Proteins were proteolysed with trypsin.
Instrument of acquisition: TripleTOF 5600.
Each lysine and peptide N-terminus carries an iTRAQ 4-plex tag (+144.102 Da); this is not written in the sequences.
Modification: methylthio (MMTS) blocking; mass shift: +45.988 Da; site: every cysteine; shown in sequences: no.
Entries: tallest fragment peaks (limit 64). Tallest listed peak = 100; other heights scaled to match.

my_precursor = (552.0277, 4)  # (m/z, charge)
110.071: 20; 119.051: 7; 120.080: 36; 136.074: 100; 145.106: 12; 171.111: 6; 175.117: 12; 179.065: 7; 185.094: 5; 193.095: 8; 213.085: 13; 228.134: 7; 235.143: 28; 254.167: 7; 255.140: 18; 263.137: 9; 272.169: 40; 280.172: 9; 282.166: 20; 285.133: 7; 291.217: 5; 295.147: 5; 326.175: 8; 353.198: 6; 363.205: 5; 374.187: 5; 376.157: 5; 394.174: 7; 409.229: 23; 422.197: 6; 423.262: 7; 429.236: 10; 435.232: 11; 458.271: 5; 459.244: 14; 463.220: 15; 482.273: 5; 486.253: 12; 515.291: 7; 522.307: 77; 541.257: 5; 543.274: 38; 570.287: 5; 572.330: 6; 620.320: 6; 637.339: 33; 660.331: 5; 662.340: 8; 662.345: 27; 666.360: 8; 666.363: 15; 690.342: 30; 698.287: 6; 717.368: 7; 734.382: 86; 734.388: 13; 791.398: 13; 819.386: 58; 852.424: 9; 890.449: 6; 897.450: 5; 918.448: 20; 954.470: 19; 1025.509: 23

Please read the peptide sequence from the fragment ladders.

Taking the precursor at m/z 552.0277 with its charge of 4+, we get a neutral mass of 2204.082 Da.

The y series goes from the C-terminus, and its starting value is water plus a proton (19.018):
y1 175.117: +156.099 = R
y2 272.169: +97.052 = P
y3 409.229: +137.060 = H
y4 522.307: +113.078 = L/I
y5 637.339: +115.032 = D
y6 734.388: +97.049 = P
y7 897.450: +163.062 = Y
y8 954.470: +57.020 = G
y9 1025.509: +71.039 = A
Gap between the last y ion and the whole peptide (MH+): 1179.58 = a stretch of undetermined residues

The b series is read from the N-terminus and starts from a proton (1.007):
b1 282.166: +281.159 = H with the terminal +144.10
b2 429.236: +147.070 = F
b3 486.253: +57.017 = G
b4 543.274: +57.021 = G
b5 690.342: +147.068 = F
b6 819.386: +129.044 = E
b7 918.448: +99.062 = V

Between the cleavages of b 918.448 and y 1025.509, by the precursor mass: 262.14 = perhaps V + Y (order unknown)

These steps get as far as HFGGFEV<gap 262.14>AGYPDLHPR, leaving the gaps open. L is written for L/I.

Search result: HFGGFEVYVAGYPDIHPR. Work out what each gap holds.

YV accounts for the 262.14 gap (calc. 262.132).
Calculated mass 2204.093 Da; observed 2204.082 Da.

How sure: firm
Identified fragments: 110.071 is Imm-H; 120.080 is Imm-F; 136.074 is Imm-Y; 145.106 is whole tag; 171.111 is internal VA; 175.117 is y1; 213.085 is internal PD; 228.134 is internal VAG; 254.167 is a1; 255.140 is y2-NH3; 263.137 is b4-H2O²⁺; 272.169 is y2; 282.166 is b1; 409.229 is y3; 429.236 is b2; 486.253 is b3; 522.307 is y4; 541.257 is b8²⁺; 543.274 is b4; 637.339 is y5; 662.345 is a5; 690.342 is b5; 717.368 is y6-NH3; 734.388 is y6; 819.386 is b6; 897.450 is y7; 918.448 is b7; 954.470 is y8; 1025.509 is y9